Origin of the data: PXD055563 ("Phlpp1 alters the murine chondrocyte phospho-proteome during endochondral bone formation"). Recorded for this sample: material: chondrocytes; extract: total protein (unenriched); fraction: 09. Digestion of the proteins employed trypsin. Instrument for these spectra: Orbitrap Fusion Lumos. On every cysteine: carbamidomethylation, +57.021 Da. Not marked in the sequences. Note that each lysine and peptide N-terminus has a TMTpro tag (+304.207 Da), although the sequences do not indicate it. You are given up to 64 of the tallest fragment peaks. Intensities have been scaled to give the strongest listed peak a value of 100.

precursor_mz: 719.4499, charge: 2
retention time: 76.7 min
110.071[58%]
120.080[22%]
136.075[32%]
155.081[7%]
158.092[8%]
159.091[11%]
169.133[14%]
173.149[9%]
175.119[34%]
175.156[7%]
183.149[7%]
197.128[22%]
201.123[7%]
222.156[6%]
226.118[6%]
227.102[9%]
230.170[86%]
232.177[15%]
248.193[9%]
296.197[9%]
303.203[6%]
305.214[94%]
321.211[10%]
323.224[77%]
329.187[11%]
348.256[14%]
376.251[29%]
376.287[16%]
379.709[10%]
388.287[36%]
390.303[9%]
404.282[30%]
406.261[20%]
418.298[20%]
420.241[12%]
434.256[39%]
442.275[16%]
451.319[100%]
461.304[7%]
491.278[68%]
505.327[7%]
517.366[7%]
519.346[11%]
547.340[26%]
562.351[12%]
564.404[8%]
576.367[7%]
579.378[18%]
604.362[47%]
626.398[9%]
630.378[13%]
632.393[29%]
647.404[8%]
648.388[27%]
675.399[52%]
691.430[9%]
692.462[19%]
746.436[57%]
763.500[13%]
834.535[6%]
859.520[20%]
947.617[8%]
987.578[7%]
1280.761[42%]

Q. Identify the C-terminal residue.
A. Lysine, symbol K.

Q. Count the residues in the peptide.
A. 8 amino acid residues.

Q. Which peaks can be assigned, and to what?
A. 305.21 is cleaved tag, 348.26 is a1, 376.25 is b1, 451.32 is y1, 491.28 is b2, 562.35 is y2-NH3, 576.37 is a3, 579.38 is y2, 604.36 is b3, 647.40 is a4, 675.40 is b4, 692.46 is y3, 746.44 is b5, 763.50 is y4, 834.54 is y5, 859.52 is b6, 947.62 is y6, 987.58 is b7

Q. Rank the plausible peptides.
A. {"ADLAALQK": "99%"}

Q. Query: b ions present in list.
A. b1, b2, b3, b4, b5, b6 and b7.

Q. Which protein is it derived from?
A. Uveal autoantigen with coiled-coil domains and ankyrin repeats (Uaca, Q8CGB3), residues 1037 to 1044.

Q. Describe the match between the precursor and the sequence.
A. m/z (calc) = 719.4497; error = +0.3 ppm.